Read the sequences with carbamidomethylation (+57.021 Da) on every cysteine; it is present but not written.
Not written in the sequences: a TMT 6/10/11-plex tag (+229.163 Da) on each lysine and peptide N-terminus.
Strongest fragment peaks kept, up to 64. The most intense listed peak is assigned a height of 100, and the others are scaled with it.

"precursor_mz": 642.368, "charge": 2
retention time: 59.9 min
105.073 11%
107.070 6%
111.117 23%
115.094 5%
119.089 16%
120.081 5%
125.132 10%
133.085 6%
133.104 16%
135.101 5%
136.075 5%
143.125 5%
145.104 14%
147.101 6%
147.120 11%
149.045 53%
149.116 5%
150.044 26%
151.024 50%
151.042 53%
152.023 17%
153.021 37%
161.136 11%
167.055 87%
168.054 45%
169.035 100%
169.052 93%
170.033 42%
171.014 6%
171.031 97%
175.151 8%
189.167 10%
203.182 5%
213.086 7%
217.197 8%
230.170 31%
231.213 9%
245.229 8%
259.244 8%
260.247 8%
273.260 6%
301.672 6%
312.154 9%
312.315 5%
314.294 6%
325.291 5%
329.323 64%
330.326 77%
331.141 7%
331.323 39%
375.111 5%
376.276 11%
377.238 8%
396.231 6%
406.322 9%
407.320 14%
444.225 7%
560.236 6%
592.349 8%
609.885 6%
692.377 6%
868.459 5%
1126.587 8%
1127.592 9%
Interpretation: no reliable match
Observed mass: 1282.721 Da

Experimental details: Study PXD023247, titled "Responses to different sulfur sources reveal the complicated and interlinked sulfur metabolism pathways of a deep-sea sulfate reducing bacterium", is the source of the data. Sample origin: Oceanidesulfovibrio marinus. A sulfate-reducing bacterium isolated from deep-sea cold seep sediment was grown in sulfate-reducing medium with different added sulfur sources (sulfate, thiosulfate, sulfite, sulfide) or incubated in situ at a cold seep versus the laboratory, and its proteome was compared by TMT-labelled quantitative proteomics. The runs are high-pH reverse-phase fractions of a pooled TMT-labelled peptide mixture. Peptides were produced with trypsin as the protease. Acquired on Q Exactive Plus with HCD.